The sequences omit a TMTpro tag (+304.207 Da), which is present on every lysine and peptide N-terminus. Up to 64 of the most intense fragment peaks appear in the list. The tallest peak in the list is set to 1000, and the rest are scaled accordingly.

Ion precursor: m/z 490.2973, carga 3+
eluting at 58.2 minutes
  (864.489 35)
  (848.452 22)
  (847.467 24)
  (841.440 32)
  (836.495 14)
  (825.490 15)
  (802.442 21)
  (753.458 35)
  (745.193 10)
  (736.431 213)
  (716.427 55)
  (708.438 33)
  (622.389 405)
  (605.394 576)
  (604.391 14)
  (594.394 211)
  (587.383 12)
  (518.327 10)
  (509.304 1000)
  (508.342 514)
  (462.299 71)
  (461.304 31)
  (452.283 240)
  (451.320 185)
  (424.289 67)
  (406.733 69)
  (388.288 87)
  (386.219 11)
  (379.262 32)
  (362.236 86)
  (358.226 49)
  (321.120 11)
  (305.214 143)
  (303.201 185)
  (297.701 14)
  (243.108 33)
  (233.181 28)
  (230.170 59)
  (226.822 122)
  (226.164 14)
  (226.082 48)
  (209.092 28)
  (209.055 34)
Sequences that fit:
  FGINQPGK [secure]
Intensity explained: 81%
Bonds covered: 7 of 7
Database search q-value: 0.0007
Neutral mass: 1467.870 Da
Fragment ions: {"b2": 509.304, "y3": 605.394, "y2": 508.342, "b3": 622.389, "b1": 452.283, "b4": 736.431, "a3": 594.394, "y3^2": 303.201, "y1": 451.320, "tag ion": 305.214, "a1": 424.289, "y4-17": 716.427, "b5": 864.489, "internal NQ": 243.108, "a4": 708.438, "b5-17": 847.467, "y1^2": 226.164, "a5": 836.495, "y3-18": 587.383}

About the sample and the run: Proteolysis was carried out with trypsin. Instrument of acquisition: Orbitrap Fusion Lumos.